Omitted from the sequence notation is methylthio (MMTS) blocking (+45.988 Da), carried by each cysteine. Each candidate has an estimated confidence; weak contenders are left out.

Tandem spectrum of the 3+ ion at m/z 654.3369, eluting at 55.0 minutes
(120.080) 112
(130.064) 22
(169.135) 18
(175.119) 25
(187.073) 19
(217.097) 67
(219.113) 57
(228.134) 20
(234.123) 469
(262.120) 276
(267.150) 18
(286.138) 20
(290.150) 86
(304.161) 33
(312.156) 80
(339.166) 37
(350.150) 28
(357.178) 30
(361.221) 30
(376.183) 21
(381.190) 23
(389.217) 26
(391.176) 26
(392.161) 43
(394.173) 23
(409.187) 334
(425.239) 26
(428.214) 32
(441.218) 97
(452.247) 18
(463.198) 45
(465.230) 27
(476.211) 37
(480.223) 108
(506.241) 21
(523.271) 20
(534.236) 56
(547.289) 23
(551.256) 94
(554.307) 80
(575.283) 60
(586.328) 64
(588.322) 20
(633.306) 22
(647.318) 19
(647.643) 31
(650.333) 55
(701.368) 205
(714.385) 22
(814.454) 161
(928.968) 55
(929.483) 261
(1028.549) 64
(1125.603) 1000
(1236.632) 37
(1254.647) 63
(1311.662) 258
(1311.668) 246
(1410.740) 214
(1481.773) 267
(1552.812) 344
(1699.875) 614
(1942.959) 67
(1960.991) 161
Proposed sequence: NFFAAVGEPVDIFIHER (confidence 99%)
PTMs: none
Formula: C92H133N23O25
Calculated mass: 1959.9843 Da
Precursor error: +2.3 ppm
Order not shown by the fragments: N1-F2
Ions assigned:
  120.080 imm(F)
  175.119 y1
  187.073 GE internal
  219.113 FA internal
  228.134 AVG internal
  234.123 a2
  262.120 b2
  286.138 VGE internal
  290.150 FAA internal
  304.161 y2
  312.156 PVD internal
  357.178 AVGE internal
  376.183 DIF internal
  381.190 a3
  389.217 FAAV internal
  391.176 b3-H2O
  392.161 b3-NH3
  409.187 b3
  425.239 PVDI internal
  441.218 y3
  463.198 b4-NH3
  480.223 b4
  523.271 a5
  534.236 b5-NH3
  551.256 b5
  554.307 y4
  633.306 b6-NH3
  650.333 b6
  701.368 y5
  814.454 y6
  929.483 y7
  1028.549 y8
  1125.603 y9
  1236.632 y10-H2O
  1254.647 y10
  1311.668 y11
  1410.740 y12
  1481.773 y13
  1552.812 y14
  1699.875 y15
  1960.991 prec

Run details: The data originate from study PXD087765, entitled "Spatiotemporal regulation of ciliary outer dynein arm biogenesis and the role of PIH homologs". The sample was obtained from Trypanosoma brucei. YFP-IC1 captured on GFP-Trap beads (BioID2 baits on streptavidin beads); on-bead TCEP reduction, MMTS alkylation, overnight trypsin digestion, desalting; LC-MS/MS on TripleTOF 5600. Conditions of this sample: genotype: PIH1D1 RNAi knockdown. The proteins had been digested by trypsin. Instrument = TripleTOF 5600.